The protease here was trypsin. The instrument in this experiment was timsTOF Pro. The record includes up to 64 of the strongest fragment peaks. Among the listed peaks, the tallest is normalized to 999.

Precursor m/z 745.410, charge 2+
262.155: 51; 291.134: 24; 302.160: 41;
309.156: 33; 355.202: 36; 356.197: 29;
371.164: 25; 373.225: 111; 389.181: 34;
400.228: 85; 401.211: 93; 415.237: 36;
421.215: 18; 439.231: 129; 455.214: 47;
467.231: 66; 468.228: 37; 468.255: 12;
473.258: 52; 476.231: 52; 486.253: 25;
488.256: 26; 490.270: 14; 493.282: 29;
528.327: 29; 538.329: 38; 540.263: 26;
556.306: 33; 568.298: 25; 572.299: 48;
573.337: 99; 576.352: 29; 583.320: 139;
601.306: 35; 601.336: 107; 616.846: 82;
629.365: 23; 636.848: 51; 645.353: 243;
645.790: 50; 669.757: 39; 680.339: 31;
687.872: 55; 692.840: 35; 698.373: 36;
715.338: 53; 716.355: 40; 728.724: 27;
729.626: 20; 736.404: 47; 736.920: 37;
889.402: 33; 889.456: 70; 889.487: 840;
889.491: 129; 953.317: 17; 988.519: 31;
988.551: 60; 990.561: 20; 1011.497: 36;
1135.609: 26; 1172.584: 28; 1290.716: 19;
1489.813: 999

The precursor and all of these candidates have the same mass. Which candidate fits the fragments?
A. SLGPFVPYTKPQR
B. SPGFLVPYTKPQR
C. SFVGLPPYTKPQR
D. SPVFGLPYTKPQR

SLGPFVPYTKPQR, labeled A.

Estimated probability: 0.99
Annotated peaks: 400.23 y3; 528.33 y4; 629.37 y5; 889.49 y7; 988.55 y8; 1135.61 y9; 616.85 y10(2+); 645.35 y11(2+); 355.20 b4; 601.34 b6; 636.85 y11-NH3(2+); 583.32 b6-H2O; 573.34 a6; 736.40 precursor-H2O(2+); 1489.81 precursor